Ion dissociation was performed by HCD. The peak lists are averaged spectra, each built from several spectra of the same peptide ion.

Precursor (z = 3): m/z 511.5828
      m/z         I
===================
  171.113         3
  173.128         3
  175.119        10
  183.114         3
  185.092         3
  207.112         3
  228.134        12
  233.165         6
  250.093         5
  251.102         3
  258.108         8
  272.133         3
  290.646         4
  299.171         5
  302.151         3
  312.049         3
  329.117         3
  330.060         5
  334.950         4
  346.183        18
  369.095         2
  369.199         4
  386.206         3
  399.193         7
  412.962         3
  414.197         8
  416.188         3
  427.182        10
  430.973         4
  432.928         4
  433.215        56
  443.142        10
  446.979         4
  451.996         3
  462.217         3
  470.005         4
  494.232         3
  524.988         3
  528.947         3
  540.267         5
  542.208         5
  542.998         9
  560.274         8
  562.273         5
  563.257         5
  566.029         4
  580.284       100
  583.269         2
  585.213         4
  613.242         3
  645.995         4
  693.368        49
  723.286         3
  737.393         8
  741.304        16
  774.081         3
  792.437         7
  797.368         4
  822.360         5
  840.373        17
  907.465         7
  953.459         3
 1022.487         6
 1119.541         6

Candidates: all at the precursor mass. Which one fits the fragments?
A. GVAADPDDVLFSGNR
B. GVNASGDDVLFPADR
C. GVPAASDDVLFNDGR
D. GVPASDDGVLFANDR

A, i.e. GVAADPDDVLFSGNR.

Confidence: 99%
Labelled peaks:
171.113	VA internal
175.119	y1
228.134	b3
258.108	AAD internal
272.133	y2-NH3
290.646	y5^2+
299.171	b4
346.183	y3
386.206	a5
414.197	b5
416.188	y4-NH3
427.182	PDDV internal
433.215	y4
443.142	DPDD internal
540.267	PDDVL internal
560.274	y10^2+
562.273	y5-H2O
563.257	y5-NH3
580.284	y5
693.368	y6
741.304	b8
792.437	y7
822.360	b9-H2O
840.373	b9
907.465	y8
953.459	b10
1022.487	y9
1119.541	y10